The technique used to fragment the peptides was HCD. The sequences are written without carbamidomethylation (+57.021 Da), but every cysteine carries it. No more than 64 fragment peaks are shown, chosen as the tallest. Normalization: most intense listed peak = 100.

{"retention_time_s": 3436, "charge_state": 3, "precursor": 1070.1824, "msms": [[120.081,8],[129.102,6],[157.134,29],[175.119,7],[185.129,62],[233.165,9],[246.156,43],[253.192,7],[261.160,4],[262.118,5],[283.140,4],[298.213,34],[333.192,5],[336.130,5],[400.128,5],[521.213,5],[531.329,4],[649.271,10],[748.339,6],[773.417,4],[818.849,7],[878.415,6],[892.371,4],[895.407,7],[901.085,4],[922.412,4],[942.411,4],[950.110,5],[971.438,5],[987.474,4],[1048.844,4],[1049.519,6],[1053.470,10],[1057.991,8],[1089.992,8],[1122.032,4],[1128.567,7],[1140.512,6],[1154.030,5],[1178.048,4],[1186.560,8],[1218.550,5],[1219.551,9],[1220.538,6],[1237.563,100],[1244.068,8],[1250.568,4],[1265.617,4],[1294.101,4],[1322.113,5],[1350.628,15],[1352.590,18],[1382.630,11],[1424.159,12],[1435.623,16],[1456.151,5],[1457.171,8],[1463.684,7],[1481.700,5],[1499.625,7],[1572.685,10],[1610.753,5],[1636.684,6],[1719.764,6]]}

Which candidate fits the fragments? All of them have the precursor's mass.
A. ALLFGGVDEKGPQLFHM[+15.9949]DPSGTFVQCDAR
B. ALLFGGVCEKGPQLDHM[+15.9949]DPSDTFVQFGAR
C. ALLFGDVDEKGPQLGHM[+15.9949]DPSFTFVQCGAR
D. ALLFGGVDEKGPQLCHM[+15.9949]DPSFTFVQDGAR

A = ALLFGGVDEKGPQLFHM[+15.9949]DPSGTFVQCDAR.

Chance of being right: 99%
Fragment ions:
120.081  immonium F
157.134  a2+
175.119  y1+
185.129  b2+
233.165  LF-CO internal
246.156  y2+
261.160  LF internal
262.118  FGG internal
283.140  GPQ internal
298.213  b3+
400.128  HM[+15.9949]D internal
521.213  y4+
649.271  y5+
748.339  y6+
773.417  b8+
818.849  y14++
892.371  y15++
895.407  y7+
1048.844  precursor-CH4SO+++
1053.470  y9+
1057.991  y19-CH4SO++
1089.992  y19++
1122.032  y20-CH4SO++
1140.512  y10+
1154.030  y20++
1186.560  y21-CH4SO++
1218.550  y21++
1219.551  y11-H2O+
1220.538  y11-NH3+
1237.563  y11+
1350.628  y25-CH4SO++
1352.590  y12+
1382.630  y25++
1424.159  y26-CH4SO++
1435.623  y13-CH4SO+
1456.151  y26++
1499.625  y13+
1572.685  y14-CH4SO+
1636.684  y14+
1719.764  y15-CH4SO+